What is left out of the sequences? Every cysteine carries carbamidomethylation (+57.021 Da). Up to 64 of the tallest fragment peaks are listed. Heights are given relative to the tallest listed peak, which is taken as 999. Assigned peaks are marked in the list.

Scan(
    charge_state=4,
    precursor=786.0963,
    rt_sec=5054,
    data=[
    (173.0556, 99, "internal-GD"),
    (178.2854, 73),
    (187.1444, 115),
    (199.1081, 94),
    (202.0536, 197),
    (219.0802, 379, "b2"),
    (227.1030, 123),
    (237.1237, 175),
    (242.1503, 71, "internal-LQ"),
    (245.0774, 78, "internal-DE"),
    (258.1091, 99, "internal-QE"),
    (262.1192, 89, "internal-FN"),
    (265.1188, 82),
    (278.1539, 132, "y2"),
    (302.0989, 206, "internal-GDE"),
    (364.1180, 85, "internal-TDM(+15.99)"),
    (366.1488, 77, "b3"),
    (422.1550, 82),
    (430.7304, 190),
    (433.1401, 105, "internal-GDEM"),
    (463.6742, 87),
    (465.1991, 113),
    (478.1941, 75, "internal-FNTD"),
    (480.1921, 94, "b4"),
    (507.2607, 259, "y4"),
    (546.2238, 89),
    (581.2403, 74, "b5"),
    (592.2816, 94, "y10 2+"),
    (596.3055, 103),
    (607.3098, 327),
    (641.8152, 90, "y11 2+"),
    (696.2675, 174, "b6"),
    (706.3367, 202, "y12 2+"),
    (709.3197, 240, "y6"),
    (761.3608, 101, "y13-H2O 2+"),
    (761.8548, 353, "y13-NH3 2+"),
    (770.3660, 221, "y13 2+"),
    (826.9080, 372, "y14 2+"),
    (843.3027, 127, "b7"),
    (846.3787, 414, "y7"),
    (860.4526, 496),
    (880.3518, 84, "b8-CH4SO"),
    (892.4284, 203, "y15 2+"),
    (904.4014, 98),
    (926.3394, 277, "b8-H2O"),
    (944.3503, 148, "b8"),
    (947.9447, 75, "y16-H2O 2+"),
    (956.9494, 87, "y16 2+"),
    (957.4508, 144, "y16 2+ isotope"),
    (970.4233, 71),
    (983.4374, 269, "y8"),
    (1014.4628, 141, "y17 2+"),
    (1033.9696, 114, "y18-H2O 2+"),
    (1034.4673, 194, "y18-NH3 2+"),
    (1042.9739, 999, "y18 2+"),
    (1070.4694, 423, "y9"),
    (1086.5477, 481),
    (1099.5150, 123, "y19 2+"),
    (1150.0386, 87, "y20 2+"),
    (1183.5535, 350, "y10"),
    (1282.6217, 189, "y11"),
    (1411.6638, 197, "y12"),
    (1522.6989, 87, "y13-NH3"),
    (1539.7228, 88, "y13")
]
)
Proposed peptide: AM(+15.99)FNTDM(+15.99)TIGDEMLQEVLSHHSDTQMK
Chance of being right: 0.99
Cleavages seen: 22 of 26
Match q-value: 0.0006
Residues the ladder does not order: A1-M2, S22-D23, T24-Q25, M26-K27

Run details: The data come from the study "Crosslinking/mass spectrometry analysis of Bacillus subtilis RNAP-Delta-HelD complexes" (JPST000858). Sulfo-SDA photo-crosslinking, SDS-PAGE band excision, in-gel digestion, StageTip desalting; 10% injected directly, 90% SEC-fractionated (Superdex Peptide); C18 nanoLC, Orbitrap Fusion Lumos DDA, HCD, charge 3-7+. Experimental condition: organism: Bacillus subtilis; material: purified RNA polymerase complex; genotype: RNAP from helD and rpoE (delta) deletion strain; treatment: delta and HelD added; extract: unfractionated digest (10%). Cleaved with trypsin. MS used: Orbitrap Fusion Lumos.